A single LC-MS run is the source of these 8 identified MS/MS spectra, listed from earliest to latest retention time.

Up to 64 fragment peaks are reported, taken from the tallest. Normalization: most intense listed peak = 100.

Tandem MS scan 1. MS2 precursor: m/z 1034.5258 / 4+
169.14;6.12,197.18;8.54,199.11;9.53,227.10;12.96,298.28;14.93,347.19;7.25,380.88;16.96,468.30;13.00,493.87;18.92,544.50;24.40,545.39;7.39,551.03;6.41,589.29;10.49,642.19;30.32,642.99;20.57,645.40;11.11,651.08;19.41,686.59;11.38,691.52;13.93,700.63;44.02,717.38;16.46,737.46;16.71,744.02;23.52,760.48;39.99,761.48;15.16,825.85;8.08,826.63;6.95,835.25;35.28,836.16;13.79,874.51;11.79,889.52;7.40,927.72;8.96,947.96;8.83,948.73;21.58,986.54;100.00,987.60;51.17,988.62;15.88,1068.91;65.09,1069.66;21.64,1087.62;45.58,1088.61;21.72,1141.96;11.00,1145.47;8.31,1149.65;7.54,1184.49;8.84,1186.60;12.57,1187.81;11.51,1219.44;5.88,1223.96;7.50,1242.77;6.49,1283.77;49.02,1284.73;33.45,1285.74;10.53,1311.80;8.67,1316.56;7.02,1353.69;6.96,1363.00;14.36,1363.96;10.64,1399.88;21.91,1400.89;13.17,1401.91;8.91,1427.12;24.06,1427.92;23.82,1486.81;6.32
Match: TNRSSVKTPETVVPTAPELQPSTSTDQPVTPEPTSQATR
Est. probability: 90%
Next best: none
Fragment assignments:
m/z 199.11: b2-NH3
m/z 347.19: y3
m/z 380.88: y7²⁺
m/z 493.87: y9²⁺
m/z 544.50: y10²⁺
m/z 551.03: b10²⁺
m/z 645.40: b6
m/z 651.08: b12²⁺
m/z 700.63: b13²⁺
m/z 760.48: y7
m/z 761.48: y7 isotope
m/z 835.25: b16²⁺
m/z 874.51: b8
m/z 889.52: y8
m/z 986.54: y9
m/z 987.60: y9 isotope
m/z 1068.91: b20²⁺
m/z 1069.66: y10-H2O
m/z 1087.62: y10
m/z 1088.61: y10 isotope
m/z 1186.60: y11
m/z 1283.77: y12
m/z 1284.73: y12 isotope
m/z 1353.69: b26-H2O²⁺
m/z 1363.00: b26²⁺
m/z 1399.88: b13
m/z 1400.89: b13 isotope
m/z 1427.12: b27²⁺

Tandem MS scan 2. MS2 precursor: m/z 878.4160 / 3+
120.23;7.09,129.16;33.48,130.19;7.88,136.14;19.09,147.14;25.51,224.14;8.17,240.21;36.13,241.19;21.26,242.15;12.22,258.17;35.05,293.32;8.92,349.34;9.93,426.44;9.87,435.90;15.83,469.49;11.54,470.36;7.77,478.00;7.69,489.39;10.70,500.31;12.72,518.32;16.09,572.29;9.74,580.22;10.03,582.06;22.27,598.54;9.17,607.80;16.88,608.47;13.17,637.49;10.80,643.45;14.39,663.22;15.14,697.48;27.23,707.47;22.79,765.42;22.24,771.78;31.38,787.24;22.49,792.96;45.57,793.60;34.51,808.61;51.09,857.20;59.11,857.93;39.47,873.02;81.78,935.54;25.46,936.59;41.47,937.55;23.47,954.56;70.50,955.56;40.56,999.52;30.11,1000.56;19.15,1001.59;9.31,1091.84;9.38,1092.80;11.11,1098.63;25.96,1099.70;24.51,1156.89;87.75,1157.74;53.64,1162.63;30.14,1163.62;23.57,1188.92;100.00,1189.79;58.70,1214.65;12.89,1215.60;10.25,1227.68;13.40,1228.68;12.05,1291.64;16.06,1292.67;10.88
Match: EQPPRFAQPGSFEYEYAM[Oxidation]RWK
Est. probability: 99%
Next best: none
Fragment assignments:
m/z 120.23: imm. F
m/z 129.16: y1-H2O
m/z 136.14: imm. Y
m/z 147.14: y1
m/z 240.21: b2-H2O
m/z 258.17: b2
m/z 435.90: y6²⁺
m/z 478.00: b8²⁺
m/z 489.39: y3
m/z 500.31: y7²⁺
m/z 582.06: y8²⁺
m/z 598.54: b11²⁺
m/z 608.47: b5
m/z 707.47: y5
m/z 792.96: y19³⁺
m/z 936.59: b8-H2O
m/z 954.56: b8
m/z 955.56: b8 isotope
m/z 999.52: y7
m/z 1000.56: y7 isotope
m/z 1091.84: y17²⁺
m/z 1162.63: y8
m/z 1163.62: y8 isotope
m/z 1188.92: y19²⁺
m/z 1291.64: y9
m/z 1292.67: y9 isotope

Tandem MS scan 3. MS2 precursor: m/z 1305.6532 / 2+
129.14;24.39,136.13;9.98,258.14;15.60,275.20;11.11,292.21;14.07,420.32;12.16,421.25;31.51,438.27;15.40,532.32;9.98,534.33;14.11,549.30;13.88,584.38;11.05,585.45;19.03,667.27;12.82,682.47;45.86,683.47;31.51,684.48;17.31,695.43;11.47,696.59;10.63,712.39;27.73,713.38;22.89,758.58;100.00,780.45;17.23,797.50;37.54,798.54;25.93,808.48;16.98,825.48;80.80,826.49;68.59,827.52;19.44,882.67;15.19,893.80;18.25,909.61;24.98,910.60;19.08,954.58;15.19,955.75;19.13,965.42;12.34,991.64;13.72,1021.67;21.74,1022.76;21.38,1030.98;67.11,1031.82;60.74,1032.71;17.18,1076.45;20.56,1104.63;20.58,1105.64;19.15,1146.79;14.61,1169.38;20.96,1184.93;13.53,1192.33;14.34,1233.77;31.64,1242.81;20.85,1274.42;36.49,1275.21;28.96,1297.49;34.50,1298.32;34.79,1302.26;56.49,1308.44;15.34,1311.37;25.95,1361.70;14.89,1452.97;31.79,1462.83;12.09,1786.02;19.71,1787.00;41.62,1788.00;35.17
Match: KYQEYIPVQTGAHADLNPFYQK
Est. probability: 99%
Next best: none
Fragment assignments:
m/z 129.14: y1-H2O
m/z 136.13: imm. Y
m/z 275.20: b2-NH3 or y2
m/z 292.21: b2
m/z 420.32: b3
m/z 438.27: y3
m/z 532.32: b4-NH3
m/z 549.30: b4
m/z 585.45: y4
m/z 682.47: y5
m/z 695.43: b5-NH3
m/z 712.39: b5
m/z 758.58: b13²⁺
m/z 797.50: a6
m/z 808.48: b6-NH3
m/z 825.48: b6
m/z 893.80: y16²⁺
m/z 909.61: y7
m/z 1021.67: b8
m/z 1233.77: b10-NH3
m/z 1361.70: b12-NH3
m/z 1786.02: y16

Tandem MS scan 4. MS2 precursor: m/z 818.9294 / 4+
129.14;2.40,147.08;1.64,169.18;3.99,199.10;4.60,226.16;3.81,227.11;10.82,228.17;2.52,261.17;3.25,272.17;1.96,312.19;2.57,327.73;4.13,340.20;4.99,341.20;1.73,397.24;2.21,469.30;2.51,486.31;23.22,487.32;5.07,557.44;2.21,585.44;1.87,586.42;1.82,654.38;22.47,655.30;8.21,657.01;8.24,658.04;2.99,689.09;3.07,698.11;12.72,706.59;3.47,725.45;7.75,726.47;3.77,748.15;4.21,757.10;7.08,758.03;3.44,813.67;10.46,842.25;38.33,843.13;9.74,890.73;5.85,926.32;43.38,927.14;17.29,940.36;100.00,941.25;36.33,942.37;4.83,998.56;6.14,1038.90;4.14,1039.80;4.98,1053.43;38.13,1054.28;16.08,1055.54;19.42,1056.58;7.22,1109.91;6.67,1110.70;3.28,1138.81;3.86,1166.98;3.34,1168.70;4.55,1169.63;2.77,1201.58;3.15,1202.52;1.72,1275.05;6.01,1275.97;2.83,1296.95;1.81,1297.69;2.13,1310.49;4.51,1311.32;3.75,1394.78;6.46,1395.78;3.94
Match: RDLEWVERLDVTLGPVPEIGGSEAPAPQNK
Est. probability: 99%
Next best: none
Fragment assignments:
m/z 147.08: y1
m/z 261.17: y2
m/z 272.17: b2
m/z 327.73: y6²⁺
m/z 469.30: y4-NH3
m/z 486.31: y4
m/z 487.32: y4 isotope
m/z 557.44: y5
m/z 654.38: y6
m/z 655.30: y6 isotope
m/z 657.01: b10²⁺
m/z 698.11: y14²⁺
m/z 706.59: b11²⁺
m/z 725.45: y7
m/z 726.47: y7 isotope
m/z 757.10: b12²⁺
m/z 813.67: b13²⁺
m/z 842.25: b14²⁺
m/z 890.73: b15²⁺
m/z 940.36: b16²⁺
m/z 998.56: y10
m/z 1053.43: b18²⁺
m/z 1055.54: y11
m/z 1168.70: y12
m/z 1169.63: y12 isotope
m/z 1297.69: y13

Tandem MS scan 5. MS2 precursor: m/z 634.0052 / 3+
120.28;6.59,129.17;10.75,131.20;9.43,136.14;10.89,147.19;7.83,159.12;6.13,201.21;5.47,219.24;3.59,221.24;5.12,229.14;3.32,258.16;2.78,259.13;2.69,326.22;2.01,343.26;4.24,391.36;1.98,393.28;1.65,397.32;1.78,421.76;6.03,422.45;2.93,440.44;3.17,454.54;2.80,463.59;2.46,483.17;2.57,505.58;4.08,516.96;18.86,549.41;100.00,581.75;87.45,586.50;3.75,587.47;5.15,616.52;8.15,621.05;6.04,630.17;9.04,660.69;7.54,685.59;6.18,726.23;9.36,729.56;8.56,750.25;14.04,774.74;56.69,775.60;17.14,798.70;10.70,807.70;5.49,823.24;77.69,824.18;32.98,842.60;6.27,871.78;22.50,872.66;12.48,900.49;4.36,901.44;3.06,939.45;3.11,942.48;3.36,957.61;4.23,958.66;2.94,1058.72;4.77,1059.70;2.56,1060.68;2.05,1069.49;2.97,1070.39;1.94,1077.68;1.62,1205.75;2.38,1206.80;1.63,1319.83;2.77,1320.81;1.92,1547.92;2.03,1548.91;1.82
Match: SAPPPMNFTDLLRLAEK
Est. probability: 99%
Next best: none
Fragment assignments:
m/z 120.28: imm. F
m/z 129.17: y1-H2O
m/z 131.20: a2
m/z 147.19: y1
m/z 159.12: b2
m/z 258.16: y2-H2O
m/z 516.96: y13³⁺
m/z 549.41: y14³⁺
m/z 581.75: y15³⁺
m/z 586.50: b11²⁺
m/z 616.52: y5
m/z 660.69: y11²⁺
m/z 726.23: y12²⁺
m/z 729.56: y6
m/z 774.74: y13²⁺
m/z 823.24: y14²⁺
m/z 871.78: y15²⁺
m/z 957.61: y8
m/z 958.66: y8 isotope
m/z 1058.72: y9
m/z 1059.70: y9 isotope
m/z 1205.75: y10
m/z 1206.80: y10 isotope
m/z 1319.83: y11
m/z 1320.81: y11 isotope
m/z 1547.92: y13
m/z 1548.91: y13 isotope

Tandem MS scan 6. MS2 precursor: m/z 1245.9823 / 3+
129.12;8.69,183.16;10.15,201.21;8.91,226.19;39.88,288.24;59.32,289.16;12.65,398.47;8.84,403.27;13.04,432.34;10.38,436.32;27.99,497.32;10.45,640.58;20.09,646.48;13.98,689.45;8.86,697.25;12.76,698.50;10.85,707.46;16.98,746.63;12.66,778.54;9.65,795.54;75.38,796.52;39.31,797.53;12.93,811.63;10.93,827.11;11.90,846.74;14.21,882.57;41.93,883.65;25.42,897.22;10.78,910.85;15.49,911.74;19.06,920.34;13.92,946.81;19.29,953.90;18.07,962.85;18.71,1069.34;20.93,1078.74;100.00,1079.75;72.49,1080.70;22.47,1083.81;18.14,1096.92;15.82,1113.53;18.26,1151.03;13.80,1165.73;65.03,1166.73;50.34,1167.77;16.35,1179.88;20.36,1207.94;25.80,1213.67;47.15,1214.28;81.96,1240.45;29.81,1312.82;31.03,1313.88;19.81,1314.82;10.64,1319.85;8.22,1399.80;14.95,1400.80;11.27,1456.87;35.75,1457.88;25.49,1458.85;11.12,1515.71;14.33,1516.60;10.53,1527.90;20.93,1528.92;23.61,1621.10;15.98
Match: ISAPQPIPSNRIDTTSSASWVAGSFSPVSPPVVDLR
Est. probability: 90%
Next best: none
Fragment assignments:
m/z 183.16: b2-H2O
m/z 201.21: b2
m/z 288.24: y2
m/z 398.47: y7²⁺
m/z 403.27: y3
m/z 497.32: b5
m/z 689.45: b7-H2O
m/z 698.50: y6
m/z 707.46: b7
m/z 778.54: y7-NH3
m/z 795.54: y7
m/z 796.52: y7 isotope
m/z 882.57: y8
m/z 962.85: b19²⁺
m/z 1078.74: y10
m/z 1079.75: y10 isotope
m/z 1165.73: y11
m/z 1166.73: y11 isotope
m/z 1240.45: precursor-H2O³⁺
m/z 1312.82: y12
m/z 1313.88: y12 isotope
m/z 1399.80: y13
m/z 1400.80: y13 isotope
m/z 1456.87: y14
m/z 1457.88: y14 isotope
m/z 1515.71: y29²⁺
m/z 1527.90: y15
m/z 1528.92: y15 isotope

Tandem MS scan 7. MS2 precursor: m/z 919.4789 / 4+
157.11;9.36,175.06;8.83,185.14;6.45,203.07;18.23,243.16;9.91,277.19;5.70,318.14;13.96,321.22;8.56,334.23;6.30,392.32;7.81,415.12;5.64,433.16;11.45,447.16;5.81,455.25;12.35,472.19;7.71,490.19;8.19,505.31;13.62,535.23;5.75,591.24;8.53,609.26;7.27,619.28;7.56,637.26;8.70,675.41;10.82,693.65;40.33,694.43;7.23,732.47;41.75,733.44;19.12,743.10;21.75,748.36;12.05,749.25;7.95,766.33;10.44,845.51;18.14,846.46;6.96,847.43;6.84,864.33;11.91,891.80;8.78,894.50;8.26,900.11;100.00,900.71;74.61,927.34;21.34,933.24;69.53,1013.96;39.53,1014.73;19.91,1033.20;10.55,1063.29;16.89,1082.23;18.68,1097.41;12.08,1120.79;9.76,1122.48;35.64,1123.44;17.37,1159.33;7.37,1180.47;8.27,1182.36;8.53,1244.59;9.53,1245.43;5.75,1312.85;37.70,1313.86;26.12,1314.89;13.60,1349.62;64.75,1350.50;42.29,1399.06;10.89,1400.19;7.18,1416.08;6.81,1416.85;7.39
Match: SDDDGFEIVPIEDPAKHRILDPEGLALGAVIASSK
Est. probability: 99%
Next best: none
Fragment assignments:
m/z 175.06: a2
m/z 185.14: b2-H2O
m/z 203.07: b2
m/z 318.14: b3
m/z 321.22: y3
m/z 392.32: y4
m/z 415.12: b4-H2O
m/z 433.16: b4
m/z 472.19: b5-H2O
m/z 490.19: b5
m/z 505.31: y5
m/z 609.26: a6
m/z 619.28: b6-H2O
m/z 637.26: b6
m/z 675.41: y7
m/z 732.47: y8
m/z 733.44: y8 isotope
m/z 748.36: b7-H2O
m/z 766.33: b7
m/z 845.51: y9
m/z 846.46: y9 isotope
m/z 900.11: y26³⁺
m/z 933.24: y27³⁺ or b17²⁺
m/z 1013.96: y29³⁺
m/z 1122.48: y22²⁺
m/z 1182.36: b21²⁺
m/z 1244.59: y24²⁺
m/z 1312.85: y14
m/z 1313.86: y14 isotope
m/z 1349.62: y26²⁺
m/z 1399.06: y27²⁺

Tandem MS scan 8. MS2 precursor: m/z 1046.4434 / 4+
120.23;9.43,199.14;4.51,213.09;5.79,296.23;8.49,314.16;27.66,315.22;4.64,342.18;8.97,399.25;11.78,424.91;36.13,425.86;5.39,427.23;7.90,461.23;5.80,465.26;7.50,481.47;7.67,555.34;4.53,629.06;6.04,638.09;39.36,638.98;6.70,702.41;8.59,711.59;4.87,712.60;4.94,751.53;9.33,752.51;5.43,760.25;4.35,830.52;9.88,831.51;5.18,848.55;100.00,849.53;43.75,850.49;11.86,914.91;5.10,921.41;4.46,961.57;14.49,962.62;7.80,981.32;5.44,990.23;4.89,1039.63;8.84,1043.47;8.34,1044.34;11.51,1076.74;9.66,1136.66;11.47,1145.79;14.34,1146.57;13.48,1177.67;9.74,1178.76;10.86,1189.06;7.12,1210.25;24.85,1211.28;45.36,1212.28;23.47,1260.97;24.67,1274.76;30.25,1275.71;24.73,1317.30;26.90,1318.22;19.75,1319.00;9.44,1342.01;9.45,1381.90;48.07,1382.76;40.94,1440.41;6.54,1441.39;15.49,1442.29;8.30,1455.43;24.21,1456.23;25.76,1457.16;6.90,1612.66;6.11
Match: TPTPLM[Oxidation]ANDSTETSEAGEEEEDHEGDSENKERM[Oxidation]PFIQ
Est. probability: 90%
Next best: none
Fragment assignments:
m/z 120.23: imm. F
m/z 199.14: b2
m/z 638.09: b12²⁺
m/z 848.55: y14²⁺
m/z 1145.79: b11
m/z 1178.76: y9
m/z 1260.97: y21²⁺
m/z 1274.76: b12
m/z 1275.71: b12 isotope
m/z 1455.43: y25²⁺

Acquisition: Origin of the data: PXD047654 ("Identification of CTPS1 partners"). organism=Homo sapiens. The sample: strain: HEK293T; material: cells; extract: GFP-Trap immunoprecipitate, on-bead tryptic digest. The proteins were cleaved with trypsin. Instrument: Orbitrap Fusion (fragmentation by HCD). Fragment masses are of low resolution, good to about 0.5 m/z.